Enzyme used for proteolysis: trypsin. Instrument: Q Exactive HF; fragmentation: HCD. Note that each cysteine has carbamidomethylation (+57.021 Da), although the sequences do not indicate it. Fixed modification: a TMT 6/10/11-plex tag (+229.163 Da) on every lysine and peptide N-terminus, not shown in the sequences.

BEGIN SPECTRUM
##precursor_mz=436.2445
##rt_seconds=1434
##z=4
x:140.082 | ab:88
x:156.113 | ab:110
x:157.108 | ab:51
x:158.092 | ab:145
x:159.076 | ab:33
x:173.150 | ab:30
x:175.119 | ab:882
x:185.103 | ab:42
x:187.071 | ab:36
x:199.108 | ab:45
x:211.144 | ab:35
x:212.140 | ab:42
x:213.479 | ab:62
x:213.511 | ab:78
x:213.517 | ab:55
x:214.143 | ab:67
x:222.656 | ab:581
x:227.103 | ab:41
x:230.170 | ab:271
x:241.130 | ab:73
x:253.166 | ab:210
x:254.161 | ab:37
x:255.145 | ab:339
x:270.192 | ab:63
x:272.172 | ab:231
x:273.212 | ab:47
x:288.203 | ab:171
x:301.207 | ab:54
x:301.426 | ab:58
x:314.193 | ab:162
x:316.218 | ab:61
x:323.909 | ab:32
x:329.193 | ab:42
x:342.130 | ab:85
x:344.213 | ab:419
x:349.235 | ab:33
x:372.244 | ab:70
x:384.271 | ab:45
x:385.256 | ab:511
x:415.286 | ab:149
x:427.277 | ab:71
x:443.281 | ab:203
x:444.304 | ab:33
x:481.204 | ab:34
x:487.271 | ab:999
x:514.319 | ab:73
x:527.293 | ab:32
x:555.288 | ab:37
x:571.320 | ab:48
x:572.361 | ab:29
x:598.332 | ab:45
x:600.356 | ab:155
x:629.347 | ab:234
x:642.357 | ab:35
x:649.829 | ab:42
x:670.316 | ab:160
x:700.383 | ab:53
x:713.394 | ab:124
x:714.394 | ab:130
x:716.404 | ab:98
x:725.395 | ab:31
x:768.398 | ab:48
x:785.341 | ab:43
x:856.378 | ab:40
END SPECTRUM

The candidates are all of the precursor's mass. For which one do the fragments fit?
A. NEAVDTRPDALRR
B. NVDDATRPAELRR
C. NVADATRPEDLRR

Option C, NVADATRPEDLRR. b and y ions matched in the spectrum: 5 for A, 6 for B and 9 for C.

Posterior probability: 99%
Fragment matches: {"y1": 175.119, "y3": 444.304, "y3^2": 222.656, "b1": 344.213, "b2": 443.281, "b3": 514.319, "b4": 629.347, "b5": 700.383, "b10^2": 649.829, "y1-H2O": 157.108, "y1-NH3": 158.092, "y2-NH3": 314.193, "y3-NH3": 427.277, "y3-NH3^2": 214.143, "y6-NH3": 768.398, "a1": 316.218, "a2": 415.286, "ATR internal": 329.193, "PED internal": 342.130, "cleaved tag": 230.170}